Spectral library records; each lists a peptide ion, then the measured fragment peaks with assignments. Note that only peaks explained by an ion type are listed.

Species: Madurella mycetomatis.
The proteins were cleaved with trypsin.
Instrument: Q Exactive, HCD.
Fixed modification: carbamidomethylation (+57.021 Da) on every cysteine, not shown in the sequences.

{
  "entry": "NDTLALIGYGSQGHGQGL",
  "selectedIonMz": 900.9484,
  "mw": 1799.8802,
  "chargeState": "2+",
  "peaks": [[187.144, 16, "TL-CO internal"], [195.087, 31, "GH internal"], [215.138, 21, "TL internal"], [230.077, 45, "b2"], [312.157, 22, "DTL-H2O internal"], [313.114, 100, "b3-H2O"], [323.145, 17, "QGH internal"], [330.166, 24, "DTL internal"], [331.124, 33, "b3"], [380.167, 20, "QGHG internal"], [401.203, 26, "DTLA internal"], [426.198, 36, "b4-H2O"], [427.188, 16, "b4-NH3"], [444.210, 19, "b4"], [497.238, 19, "b5-H2O"], [498.223, 23, "b5-NH3"], [511.262, 30, "y5"], [515.247, 34, "b5"], [568.280, 31, "y6"], [840.394, 31, "y9"], [985.444, 21, "y10-H2O"], [1003.467, 24, "y10"], [1042.479, 31, "y11-H2O"], [1043.465, 28, "y11-NH3"], [1060.469, 62, "y11"], [1173.565, 25, "y12"]]
}
Reliability: very high

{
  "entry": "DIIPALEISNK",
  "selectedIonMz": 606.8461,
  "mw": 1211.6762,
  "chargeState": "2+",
  "peaks": [[141.102, 16, "PA-CO internal"], [147.113, 5, "y1"], [169.097, 24, "PA internal"], [185.129, 5, "AL internal"], [201.123, 100, "a2"], [215.139, 6, "LE-CO internal"], [229.118, 39, "b2"], [243.132, 9, "LE internal"], [261.157, 8, "y2"], [282.181, 15, "IPA internal"], [314.172, 4, "ALE internal"], [348.188, 17, "y3"], [411.224, 38, "PALE internal"], [436.249, 9, "y8^2"], [461.272, 15, "y4"], [524.309, 9, "PALEI internal"], [590.315, 7, "y5"], [611.340, 5, "PALEIS internal"], [703.398, 13, "y6"], [774.437, 10, "y7"], [871.489, 32, "y8"]]
}
Reliability: very high